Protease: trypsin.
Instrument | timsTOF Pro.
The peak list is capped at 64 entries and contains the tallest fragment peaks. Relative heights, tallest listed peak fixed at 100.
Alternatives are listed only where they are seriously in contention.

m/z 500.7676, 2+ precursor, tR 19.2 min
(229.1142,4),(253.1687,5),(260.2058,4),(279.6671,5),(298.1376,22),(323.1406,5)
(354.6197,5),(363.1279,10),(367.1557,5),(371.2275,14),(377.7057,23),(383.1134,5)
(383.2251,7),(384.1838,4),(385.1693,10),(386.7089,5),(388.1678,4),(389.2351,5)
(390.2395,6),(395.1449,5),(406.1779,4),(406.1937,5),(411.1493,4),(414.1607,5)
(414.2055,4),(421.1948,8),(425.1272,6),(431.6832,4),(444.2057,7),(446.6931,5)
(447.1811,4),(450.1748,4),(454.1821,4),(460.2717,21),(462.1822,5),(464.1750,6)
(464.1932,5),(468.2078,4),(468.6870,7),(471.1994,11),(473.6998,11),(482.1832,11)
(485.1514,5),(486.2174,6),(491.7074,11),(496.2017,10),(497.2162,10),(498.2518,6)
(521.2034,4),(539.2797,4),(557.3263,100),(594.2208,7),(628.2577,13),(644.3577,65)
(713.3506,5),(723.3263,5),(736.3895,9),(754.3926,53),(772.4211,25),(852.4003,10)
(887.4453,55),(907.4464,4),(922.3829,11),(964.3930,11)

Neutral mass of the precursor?
999.521 Da, found by subtracting 1.00728 from the m/z and multiplying the difference by 2.

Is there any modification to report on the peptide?
No modification to report.

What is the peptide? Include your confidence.
LDQSPAEIK (prob. 99%)

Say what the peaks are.
229.1142 [b2], 298.1376 [int PAE], 371.2275 [y3-H2O], 377.7057 [y7-H2O++], 384.1838 [int QSPA], 385.1693 [int SPAE], 386.7089 [y7++], 389.2351 [y3], 444.2057 [b4], 460.2717 [y4], 557.3263 [y5], 644.3577 [y6], 723.3263 [b7-H2O], 754.3926 [y7-H2O], 772.4211 [y7], 887.4453 [y8]